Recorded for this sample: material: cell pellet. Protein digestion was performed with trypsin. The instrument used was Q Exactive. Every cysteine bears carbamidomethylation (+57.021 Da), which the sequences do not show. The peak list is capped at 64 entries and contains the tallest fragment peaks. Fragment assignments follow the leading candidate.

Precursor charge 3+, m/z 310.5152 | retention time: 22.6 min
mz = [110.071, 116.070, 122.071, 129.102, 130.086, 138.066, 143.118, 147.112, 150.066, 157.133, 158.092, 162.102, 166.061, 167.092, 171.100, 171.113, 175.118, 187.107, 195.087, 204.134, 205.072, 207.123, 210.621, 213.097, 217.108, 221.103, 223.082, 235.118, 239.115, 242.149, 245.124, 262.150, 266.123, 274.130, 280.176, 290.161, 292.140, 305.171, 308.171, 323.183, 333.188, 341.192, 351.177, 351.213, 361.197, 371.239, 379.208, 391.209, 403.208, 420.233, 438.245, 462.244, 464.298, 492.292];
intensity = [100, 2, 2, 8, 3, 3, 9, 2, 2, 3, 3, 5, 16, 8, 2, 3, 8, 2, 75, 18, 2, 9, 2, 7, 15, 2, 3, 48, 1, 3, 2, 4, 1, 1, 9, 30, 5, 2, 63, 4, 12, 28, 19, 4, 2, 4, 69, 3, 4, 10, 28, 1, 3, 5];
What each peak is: 147.112 y1 +K; 204.134 y2 +G; 341.192 y3 +H; 171.100 y3++; 438.245 y4 +P; 195.087 b2 +HG; 308.171 b3 +I; 379.208 b4 +A; 492.292 b5 +I; 129.102 y1-H2O; 130.086 y1-NH3; 187.107 y2-NH3; 323.183 y3-H2O; 420.233 y4-H2O; 290.161 b3-H2O; 361.197 b4-H2O; 167.092 a2; 280.176 a3; 351.213 a4; 464.298 a5; 143.118 internal-GI-CO; 171.113 internal-GI; 207.123 internal-PH-CO; 235.118 internal-PH; 242.149 internal-GIA; 292.140 internal-PHG; 110.071 Imm-H
Candidate: HGIAIPHGK - 0.99
Chemical formula: C42H68N14O10 | Precursor mass error: -0.6 ppm | Share of listed intensity explained: 81% | Cleavages seen: 7 of 8